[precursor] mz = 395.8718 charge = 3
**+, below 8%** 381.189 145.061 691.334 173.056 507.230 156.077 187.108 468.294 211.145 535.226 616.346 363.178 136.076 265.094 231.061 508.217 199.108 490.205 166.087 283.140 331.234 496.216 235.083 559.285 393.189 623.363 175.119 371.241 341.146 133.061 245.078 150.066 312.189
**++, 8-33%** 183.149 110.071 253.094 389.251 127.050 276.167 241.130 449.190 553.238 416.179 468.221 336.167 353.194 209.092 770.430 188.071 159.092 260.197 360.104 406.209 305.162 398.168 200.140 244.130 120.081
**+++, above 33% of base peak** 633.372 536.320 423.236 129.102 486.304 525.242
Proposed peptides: {"GDKDHPITRF": "99%"}
Modified residues: none; Elemental formula: C52H80N16O16; Theoretical neutral mass: 1184.5938 Da; Precursor mass error: -0.2 ppm; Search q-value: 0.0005; Protein match: 2-oxoisovalerate dehydrogenase subunit alpha, mitochondrial (bckd-1A, O45924)
What each peak is:
H immonium	110.071
F immonium	120.081
a2	145.061
y1	166.087
b2	173.056
internal-PI-CO	183.149
internal-PI	211.145
internal-DK	244.130
internal-DH	253.094
b3-H2O	283.140
y2-NH3	305.162
internal-ITR	371.241
internal-KDH	381.189
b4-H2O	398.168
y3-NH3	406.209
b4	416.179
y3	423.236
internal-PITR	468.294
internal-DKDH	496.216
a5	525.242
b5-H2O	535.226
y4	536.320
b5	553.238
y5-NH3	616.346
y5	633.372
y6	770.430

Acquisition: In terms of species, the sample is from Caenorhabditis elegans. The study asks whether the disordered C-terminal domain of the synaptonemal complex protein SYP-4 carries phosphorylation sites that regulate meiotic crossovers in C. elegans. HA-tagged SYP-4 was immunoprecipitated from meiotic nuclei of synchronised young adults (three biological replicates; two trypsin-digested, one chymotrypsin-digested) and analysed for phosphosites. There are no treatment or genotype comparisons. Conditions of this sample: strain: syp-4::ha(ie29); gfp::cosa-1(meIs8); genotype: HA-tagged SYP-4, GFP-tagged COSA-1; material: meiotic nuclei from germline; time: young adult (48 hours after L1); medium: peptone-enriched nematode growth medium with E. coli OP50; treatment: bait: anti-HA antibody (SYP-4::HA); extract: anti-HA immunoprecipitation, in-gel digestion. Proteins were proteolysed with chymotrypsin.